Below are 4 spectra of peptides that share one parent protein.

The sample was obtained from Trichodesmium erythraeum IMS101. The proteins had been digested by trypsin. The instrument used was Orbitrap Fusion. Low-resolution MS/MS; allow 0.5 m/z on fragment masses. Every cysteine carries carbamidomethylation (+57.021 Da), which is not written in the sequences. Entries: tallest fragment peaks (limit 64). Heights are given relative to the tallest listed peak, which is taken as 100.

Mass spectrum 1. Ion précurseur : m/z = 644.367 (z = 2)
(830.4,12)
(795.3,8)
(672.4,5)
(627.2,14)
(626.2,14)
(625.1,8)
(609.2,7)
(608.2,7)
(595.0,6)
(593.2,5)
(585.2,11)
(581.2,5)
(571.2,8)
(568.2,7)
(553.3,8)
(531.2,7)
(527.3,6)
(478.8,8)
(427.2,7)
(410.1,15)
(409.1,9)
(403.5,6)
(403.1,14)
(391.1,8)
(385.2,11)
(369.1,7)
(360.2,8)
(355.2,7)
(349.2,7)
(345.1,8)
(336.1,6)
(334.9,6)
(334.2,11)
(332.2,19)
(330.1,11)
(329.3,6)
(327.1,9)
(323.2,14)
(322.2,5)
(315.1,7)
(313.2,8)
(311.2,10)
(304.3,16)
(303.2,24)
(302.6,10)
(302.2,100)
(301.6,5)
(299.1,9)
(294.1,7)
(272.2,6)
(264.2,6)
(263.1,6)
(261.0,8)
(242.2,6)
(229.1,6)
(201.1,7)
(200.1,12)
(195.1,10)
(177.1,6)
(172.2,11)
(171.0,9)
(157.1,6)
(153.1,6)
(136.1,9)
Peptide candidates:
  EVTKINISAQGK - very strong
Labelled peaks:
| m/z | ion |
|---|---|
| 229.1 | b2 |
| 302.2 | a3 or y6²⁺ |
| 315.1 | y3-NH3 |
| 330.1 | b3 |
| 332.2 | y3 |
| 385.2 | y4-H2O |
| 403.1 | y4 |
| 553.3 | b5-H2O |
| 571.2 | b5 |
| 585.2 | y6-H2O |
| 830.4 | y8 |

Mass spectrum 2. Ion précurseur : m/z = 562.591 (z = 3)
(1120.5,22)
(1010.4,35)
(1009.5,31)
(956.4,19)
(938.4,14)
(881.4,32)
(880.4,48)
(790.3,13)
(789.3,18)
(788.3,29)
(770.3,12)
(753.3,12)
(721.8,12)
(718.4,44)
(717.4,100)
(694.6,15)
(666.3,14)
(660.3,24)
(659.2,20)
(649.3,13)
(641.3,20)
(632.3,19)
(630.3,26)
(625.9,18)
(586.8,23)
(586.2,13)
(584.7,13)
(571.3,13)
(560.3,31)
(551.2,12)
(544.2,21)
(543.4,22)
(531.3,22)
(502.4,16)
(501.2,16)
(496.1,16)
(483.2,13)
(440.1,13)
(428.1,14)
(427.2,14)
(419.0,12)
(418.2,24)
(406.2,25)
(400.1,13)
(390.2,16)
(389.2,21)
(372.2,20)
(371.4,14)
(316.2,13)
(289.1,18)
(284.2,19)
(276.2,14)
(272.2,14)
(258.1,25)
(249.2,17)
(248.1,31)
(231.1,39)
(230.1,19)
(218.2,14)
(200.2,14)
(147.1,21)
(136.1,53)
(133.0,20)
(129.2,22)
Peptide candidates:
  QFLCQEYSSHSTAK - very strong
Labelled peaks:
| m/z | ion |
|---|---|
| 136.1 | immonium Y |
| 147.1 | y1 |
| 200.2 | y2-H2O |
| 218.2 | y2 |
| 248.1 | a2 |
| 258.1 | b2-H2O |
| 272.2 | y5²⁺ |
| 276.2 | b2 |
| 372.2 | b3-NH3 |
| 389.2 | b3 |
| 406.2 | y4 |
| 543.4 | y5 |
| 560.3 | y10-H2O²⁺ |
| 630.3 | y6 |
| 649.3 | y11²⁺ |
| 660.3 | b5-NH3 |
| 717.4 | y7 |
| 718.4 | y7 isotope |
| 770.3 | b13²⁺ or y13-H2O²⁺ |
| 788.3 | b6-H2O |
| 880.4 | y8 |
| 881.4 | y8 isotope |
| 1009.5 | y9 |
| 1120.5 | y10-NH3 |

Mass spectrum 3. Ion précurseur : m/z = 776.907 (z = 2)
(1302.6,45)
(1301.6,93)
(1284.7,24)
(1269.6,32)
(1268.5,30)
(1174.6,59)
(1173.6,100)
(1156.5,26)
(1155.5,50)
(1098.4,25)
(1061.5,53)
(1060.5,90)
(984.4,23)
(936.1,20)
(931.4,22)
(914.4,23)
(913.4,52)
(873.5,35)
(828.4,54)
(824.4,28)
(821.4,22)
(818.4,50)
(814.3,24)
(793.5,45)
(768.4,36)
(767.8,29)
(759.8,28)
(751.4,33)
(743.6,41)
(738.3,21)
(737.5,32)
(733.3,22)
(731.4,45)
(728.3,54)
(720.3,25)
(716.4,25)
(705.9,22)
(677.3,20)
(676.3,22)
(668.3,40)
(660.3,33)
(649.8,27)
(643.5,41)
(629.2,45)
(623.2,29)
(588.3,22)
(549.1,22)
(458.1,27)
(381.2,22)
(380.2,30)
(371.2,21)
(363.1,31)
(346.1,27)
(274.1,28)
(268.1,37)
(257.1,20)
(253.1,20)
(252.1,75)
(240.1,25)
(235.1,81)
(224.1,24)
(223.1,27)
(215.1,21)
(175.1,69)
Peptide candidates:
  NHQIELSSLQEVR - very strong
Labelled peaks:
| m/z | ion |
|---|---|
| 175.1 | y1 |
| 235.1 | b2-NH3 |
| 252.1 | b2 |
| 257.1 | y2-NH3 |
| 274.1 | y2 |
| 363.1 | b3-NH3 |
| 380.2 | b3 |
| 731.4 | y6 |
| 767.8 | prec-H2O²⁺ |
| 818.4 | y7 |
| 931.4 | y8 |
| 1060.5 | y9 |
| 1061.5 | y9 isotope |
| 1173.6 | y10 |
| 1174.6 | y10 isotope |
| 1284.7 | y11-NH3 |
| 1301.6 | y11 |
| 1302.6 | y11 isotope |

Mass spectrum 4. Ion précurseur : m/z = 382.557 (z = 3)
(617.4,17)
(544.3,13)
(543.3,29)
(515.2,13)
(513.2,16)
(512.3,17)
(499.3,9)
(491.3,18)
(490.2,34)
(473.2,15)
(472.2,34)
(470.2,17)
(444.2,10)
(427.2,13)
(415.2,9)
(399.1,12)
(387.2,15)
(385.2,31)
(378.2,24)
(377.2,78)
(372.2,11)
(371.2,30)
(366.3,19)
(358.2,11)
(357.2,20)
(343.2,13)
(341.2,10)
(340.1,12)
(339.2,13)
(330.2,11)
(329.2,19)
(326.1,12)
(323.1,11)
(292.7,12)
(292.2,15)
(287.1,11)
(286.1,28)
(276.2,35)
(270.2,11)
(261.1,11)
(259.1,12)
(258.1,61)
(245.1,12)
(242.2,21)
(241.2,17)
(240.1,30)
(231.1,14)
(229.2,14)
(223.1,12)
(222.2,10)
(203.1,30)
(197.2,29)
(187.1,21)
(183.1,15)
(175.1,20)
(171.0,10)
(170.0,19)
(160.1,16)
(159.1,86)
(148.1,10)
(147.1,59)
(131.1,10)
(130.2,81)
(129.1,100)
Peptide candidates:
  IKEVWLTEK - very strong
Labelled peaks:
| m/z | ion |
|---|---|
| 129.1 | y1-H2O |
| 147.1 | y1 |
| 159.1 | immonium W |
| 242.2 | b2 |
| 276.2 | y2 |
| 371.2 | b3 |
| 377.2 | y3 |
| 378.2 | y3 isotope |
| 385.2 | b6²⁺ |
| 470.2 | b4 |
| 490.2 | y4 |

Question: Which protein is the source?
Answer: Uncharacterized protein (Tery_0151, Q11A28).

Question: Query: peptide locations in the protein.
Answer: EVTKINISAQGK (54-65), IKEVWLTEK (125-133), QFLCQEYSSHSTAK (136-149), NHQIELSSLQEVR (235-247).

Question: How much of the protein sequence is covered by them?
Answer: 48 of 272 amino acid residues (18%).